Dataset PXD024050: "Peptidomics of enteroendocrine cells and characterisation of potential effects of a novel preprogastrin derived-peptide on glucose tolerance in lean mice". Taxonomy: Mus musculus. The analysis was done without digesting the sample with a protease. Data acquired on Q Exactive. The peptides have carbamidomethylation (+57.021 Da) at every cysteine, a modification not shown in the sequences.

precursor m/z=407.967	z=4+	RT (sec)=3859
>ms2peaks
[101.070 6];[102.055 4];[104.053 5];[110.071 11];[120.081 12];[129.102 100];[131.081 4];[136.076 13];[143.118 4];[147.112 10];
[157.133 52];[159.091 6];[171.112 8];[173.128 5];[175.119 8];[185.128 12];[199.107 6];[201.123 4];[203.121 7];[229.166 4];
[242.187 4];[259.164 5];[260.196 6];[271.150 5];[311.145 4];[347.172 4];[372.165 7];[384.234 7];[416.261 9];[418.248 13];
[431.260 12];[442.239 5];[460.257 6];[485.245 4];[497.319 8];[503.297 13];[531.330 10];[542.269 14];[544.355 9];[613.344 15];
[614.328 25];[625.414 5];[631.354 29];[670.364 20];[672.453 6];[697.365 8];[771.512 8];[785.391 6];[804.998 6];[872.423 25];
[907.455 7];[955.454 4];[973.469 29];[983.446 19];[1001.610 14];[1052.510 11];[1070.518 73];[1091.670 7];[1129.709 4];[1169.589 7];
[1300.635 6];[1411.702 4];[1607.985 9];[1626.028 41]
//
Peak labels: [(485.245, "y(3)"), (542.269, "y(4)"), (670.364, "y(5)"), (785.391, "y(6)"), (872.423, "y(7)"), (973.469, "y(8)"), (1070.518, "y(9)"), (1169.589, "y(10)"), (1300.635, "y(11)"), (201.123, "b(2)"), (460.257, "b(4)"), (955.454, "y(8)-H2O"), (1052.510, "y(9)-H2O"), (1411.702, "y(12)-NH3"), (173.128, "a(2)"), (347.172, "int SKM"), (104.053, "immonium M"), (120.081, "immonium F"), (136.076, "immonium Y")]
Best hit: ISKMVPTSDKGRFY, 0.99
Explained intensity: 31%
Backbone bonds with an ion: 10 of 13
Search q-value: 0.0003
Source protein: Elongation factor 2 (Eef2, P58252)
Residues: 398-411
Organism: Mus musculus
Observed mass: 1627.839 Da